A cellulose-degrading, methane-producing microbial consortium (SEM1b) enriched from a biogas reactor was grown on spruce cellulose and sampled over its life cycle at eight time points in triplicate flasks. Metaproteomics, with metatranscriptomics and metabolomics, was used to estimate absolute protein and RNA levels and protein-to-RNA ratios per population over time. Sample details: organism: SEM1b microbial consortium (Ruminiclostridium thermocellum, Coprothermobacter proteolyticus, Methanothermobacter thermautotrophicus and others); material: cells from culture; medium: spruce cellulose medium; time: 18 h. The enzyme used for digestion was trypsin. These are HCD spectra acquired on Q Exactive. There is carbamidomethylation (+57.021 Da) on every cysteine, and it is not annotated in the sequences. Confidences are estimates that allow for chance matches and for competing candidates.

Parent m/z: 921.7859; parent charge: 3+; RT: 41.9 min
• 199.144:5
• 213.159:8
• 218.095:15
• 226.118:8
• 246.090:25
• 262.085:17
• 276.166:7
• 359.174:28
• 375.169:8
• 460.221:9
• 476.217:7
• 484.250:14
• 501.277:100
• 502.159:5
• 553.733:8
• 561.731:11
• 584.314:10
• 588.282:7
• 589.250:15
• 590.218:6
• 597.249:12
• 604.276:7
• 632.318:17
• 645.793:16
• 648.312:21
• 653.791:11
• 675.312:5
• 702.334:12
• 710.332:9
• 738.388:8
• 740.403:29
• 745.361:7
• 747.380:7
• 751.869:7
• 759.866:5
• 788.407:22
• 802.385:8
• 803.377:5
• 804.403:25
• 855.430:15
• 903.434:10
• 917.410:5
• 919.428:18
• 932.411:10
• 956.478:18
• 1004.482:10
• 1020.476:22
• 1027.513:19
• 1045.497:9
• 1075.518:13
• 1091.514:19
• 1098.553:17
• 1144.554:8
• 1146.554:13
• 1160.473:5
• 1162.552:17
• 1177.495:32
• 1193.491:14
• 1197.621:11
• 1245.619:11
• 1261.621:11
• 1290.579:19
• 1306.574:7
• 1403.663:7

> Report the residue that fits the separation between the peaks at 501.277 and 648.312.
Gap: 147.035 | Match: methionine (M) with oxidation | Residue mass: 147.035

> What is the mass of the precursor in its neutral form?
Mass (neutral) 2762.336 Da, computed as (m/z − 1.00728) × 3.

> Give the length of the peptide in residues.
Residue count: 27.

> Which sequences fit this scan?
NM(ox)ITGAAQMDGAILVVAATDGVM(ox)PQTR
Assignment confidence: 98%

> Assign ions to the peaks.
ion	m/z
internal VV	199.14
internal LV	213.16
internal PQ	226.12
b2+	262.09
y2+	276.17
b3+	375.17
y8++	460.22
b4+	476.22
y4-NH3+	484.25
y4+	501.28
y5-CH4SO+	584.31
b6+	604.28
y5+	648.31
b7+	675.31
y7-CH4SO+	740.40
y6+	747.38
b8+	803.38
y7+	804.40
y8-CH4SO+	855.43
y8+	919.43
y9-CH4SO+	956.48
y9+	1020.48
y10-CH4SO+	1027.51
y10+	1091.51
y11-CH4SO+	1098.55
b12-NH3+	1160.47
y11+	1162.55
b12+	1177.50
y12-CH4SO+	1197.62
y12+	1261.62
b13+	1290.58
b14+	1403.66

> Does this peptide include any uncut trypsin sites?
Zero.

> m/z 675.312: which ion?
The ion at m/z 675.312 is b7+, corresponding to the first 7 residues (NMITGAA), charge 1+.